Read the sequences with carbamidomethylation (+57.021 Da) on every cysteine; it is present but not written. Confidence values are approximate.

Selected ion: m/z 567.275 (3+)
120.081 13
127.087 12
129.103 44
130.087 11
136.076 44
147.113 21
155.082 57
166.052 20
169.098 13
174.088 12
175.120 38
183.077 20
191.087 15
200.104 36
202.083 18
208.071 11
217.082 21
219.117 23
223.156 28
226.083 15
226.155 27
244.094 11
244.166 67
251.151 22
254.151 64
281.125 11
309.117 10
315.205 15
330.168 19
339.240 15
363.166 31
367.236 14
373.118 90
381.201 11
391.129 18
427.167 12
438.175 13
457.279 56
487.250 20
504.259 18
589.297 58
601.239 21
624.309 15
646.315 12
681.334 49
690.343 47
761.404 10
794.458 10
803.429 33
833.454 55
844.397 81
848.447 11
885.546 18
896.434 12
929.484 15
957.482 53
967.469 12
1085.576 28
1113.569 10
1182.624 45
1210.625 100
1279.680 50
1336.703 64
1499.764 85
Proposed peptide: ENM(ox)VPGVIYGHGDAPK 99%
Theoretical neutral mass: 1698.8036 Da
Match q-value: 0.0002
Protein match: Large ribosomal subunit protein bL25 (rplY, A0ABY3Z4S0)
Protein positions: 25-40
Species: Streptomyces rimosus
Observed mass: 1698.803 Da
Order not shown by the fragments: E1-N2, G6-V7, G12-D13
Ion assignments: y1-H2O 129.103; y1-NH3 130.087; immonium Y 136.076; y1 147.113; b2-H2O 226.083; y2-H2O 226.155; b2 244.094; y2 244.166; internal VPG 254.151; y3 315.205; internal PGVI 367.236; b3-H2O 373.118; b3 391.129; y5 487.250; y6 624.309; y7 681.334; y8 844.397; y9 957.482; y11 1113.569; y12 1210.625

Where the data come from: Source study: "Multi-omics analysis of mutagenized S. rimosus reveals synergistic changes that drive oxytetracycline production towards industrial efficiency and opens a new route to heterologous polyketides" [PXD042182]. In terms of species, the sample is from Streptomyces rimosus subsp. rimosus. Recorded for this sample: material: cells. Proteins were subjected to digestion with trypsin. Instrument: Q Exactive HF. These are deconvoluted peaks, so an ion of higher charge, the precursor included, can appear at its 1+ m/z.